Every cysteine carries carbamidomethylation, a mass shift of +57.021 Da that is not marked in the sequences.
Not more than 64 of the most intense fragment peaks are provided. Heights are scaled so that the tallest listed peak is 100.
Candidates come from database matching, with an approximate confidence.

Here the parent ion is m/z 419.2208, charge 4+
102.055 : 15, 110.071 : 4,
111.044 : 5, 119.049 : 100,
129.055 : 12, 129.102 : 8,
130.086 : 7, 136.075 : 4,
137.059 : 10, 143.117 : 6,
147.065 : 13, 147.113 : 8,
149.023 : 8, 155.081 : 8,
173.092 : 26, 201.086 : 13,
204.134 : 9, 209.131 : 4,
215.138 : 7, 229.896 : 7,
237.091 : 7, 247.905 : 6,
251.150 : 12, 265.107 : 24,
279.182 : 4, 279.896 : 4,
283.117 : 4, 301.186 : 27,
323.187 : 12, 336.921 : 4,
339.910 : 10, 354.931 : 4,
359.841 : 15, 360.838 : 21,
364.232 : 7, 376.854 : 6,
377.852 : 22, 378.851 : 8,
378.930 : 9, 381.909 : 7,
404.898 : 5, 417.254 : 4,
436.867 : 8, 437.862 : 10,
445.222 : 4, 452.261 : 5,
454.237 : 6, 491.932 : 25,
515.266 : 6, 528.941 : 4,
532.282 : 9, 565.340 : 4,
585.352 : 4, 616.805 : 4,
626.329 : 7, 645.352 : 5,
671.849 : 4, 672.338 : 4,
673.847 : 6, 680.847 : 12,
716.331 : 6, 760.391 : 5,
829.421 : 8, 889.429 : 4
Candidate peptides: {"AEIARLMEDLDRNK": 0.99}
PTMs: none | Elemental formula: C69H120N22O24S | Error: -1.5 ppm | Matched intensity: 26% | Cleavages seen: 8 of 13 | Organism: Homo sapiens | Neutral mass: 1672.854 Da | Order not fixed by the main ion series: A1-E2, A4-M7, R12-N13
Marked peaks: {"imm. E": 102.055, "y1-H2O": 129.102, "y1-NH3": 130.086, "y1": 147.113, "a2": 173.092, "b2": 201.086, "y3^2": 209.131, "y5^2": 323.187, "y3": 417.254, "y7^2": 445.222, "y11^3": 454.237, "y12^3": 491.932, "y4": 532.282, "y11-H2O^2": 671.849, "y11-NH3^2": 672.338, "y11^2": 680.847, "y6": 760.391, "y7": 889.429}

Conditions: Organism of origin: Homo sapiens. Recorded for this sample: material: colorectal tissue, microdissected cells (FFPE); clinical group: normal mucosa. Ions fragmented via HCD.